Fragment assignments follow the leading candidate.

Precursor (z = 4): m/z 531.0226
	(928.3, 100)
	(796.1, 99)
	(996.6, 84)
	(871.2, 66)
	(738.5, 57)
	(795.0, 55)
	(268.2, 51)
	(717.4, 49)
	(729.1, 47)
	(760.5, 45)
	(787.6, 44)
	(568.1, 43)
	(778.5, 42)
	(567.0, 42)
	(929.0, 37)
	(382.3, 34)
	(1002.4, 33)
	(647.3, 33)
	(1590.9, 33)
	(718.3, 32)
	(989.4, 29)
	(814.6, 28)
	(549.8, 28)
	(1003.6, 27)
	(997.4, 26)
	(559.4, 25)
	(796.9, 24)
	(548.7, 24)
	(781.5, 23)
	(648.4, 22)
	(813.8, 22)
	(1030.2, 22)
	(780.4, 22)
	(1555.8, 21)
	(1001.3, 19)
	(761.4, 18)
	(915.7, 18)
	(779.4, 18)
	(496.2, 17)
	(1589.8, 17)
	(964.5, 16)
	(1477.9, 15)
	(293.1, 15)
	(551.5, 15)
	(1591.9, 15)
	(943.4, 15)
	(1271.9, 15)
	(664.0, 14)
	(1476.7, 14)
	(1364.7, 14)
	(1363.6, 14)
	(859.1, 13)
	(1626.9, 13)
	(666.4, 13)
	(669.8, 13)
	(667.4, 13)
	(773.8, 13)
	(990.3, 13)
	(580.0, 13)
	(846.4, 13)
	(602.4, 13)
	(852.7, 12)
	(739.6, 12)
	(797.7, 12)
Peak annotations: 268.2 is z2 +HK | 382.3 is z3 +N | 496.2 is z4 +N | 567.0 is z5 +A | 666.4 is z6 +V | 780.4 is z7 +N | 964.5 is z9 +LA | 551.5 is z10^2 +H | 738.5 is z13^2 +LM(+15.99)N | 795.0 is z14^2 +L | 859.1 is z15^2 +Q | 915.7 is z16^2 +L | 989.4 is z17^2 +M(+15.99) | 293.1 is c2 +QM(+15.99) | 647.3 is c5 +LQL | 760.5 is c6 +L | 580.0 is c9^2 +M(+15.99)NH | 1271.9 is c10 +L | 729.1 is c12^2 +AN | 1555.8 is c13 +V | 778.5 is c13^2 | 1626.9 is c14 +A | 813.8 is c14^2 | 871.2 is c15^2 +N | 928.3 is c16^2 +N | 996.6 is c17^2 +H
Best candidate: QM(+15.99)LQLLM(+15.99)NHLANVANNHK
Reliability: 0.99
Elemental formula: C89H149N29O27S2
Theoretical neutral mass: 2120.0619 Da
Precursor error: -0.3 ppm
Matched intensity: 50%
Backbone bonds with an ion: 16 of 17
From protein: Rho GTPase-activating protein 26 (Arhgap26, Q6ZQ82)
Location: 502-519
Neutral mass: 2120.061 Da
Order not fixed by the main ion series: M7-N8

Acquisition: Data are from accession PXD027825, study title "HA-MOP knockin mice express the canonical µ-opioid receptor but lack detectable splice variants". Organism: Mus musculus. Proteins were digested with trypsin. Acquisition: ETD on LTQ Orbitrap Velos. Expect fragment mass errors of up to 0.5 m/z.